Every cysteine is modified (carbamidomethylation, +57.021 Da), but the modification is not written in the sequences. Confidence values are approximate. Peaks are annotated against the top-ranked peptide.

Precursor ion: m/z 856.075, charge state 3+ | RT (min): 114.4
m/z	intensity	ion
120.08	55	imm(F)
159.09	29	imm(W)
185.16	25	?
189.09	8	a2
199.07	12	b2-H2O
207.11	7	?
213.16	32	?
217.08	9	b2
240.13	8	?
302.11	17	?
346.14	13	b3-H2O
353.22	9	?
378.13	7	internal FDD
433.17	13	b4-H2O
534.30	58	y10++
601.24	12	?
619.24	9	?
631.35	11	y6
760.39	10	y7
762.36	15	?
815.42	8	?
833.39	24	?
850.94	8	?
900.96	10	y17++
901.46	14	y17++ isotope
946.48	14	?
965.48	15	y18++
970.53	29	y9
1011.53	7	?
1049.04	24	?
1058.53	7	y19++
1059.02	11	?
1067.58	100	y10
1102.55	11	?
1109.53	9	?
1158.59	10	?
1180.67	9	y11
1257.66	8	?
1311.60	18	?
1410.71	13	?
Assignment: ESFSWETAAFDDLPPIEAGNNKK - 0.90
Calculated mass: 2565.2023 Da; Backbone bonds with an ion: 9 of 22; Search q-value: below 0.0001; Measured neutral mass: 2565.203 Da
Further peaks fit a co-eluting peptide: WDVSDYLACGEGIAR, 2+, precursor 856.39. Ions: b2 302.11, y7 762.36, y8 833.39, y9 946.48, y10 1109.53, y12 1311.60

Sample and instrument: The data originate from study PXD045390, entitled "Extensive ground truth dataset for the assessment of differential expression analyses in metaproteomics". Enzyme used for proteolysis: trypsin. Instrument = Orbitrap Exploris 480; fragmentation = HCD.